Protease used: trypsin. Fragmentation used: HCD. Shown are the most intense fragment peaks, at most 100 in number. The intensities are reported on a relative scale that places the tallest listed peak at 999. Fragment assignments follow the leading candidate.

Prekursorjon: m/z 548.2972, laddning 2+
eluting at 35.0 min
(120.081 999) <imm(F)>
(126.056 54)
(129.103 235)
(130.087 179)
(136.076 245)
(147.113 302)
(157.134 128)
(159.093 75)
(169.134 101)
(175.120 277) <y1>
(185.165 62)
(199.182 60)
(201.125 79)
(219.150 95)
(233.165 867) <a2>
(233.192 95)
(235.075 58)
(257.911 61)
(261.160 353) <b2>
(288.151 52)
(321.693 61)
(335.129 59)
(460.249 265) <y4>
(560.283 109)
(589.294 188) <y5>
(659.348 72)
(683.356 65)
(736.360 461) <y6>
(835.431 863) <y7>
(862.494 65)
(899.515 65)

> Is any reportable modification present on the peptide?
No, none to report.

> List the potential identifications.
FIVFEGLDR
P(correct): 99%

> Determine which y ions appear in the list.
y1, y4, y5, y6 and y7.

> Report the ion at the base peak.
The peak at m/z 120.081 is assigned to imm(F), which represents the immonium ion of phenylalanine.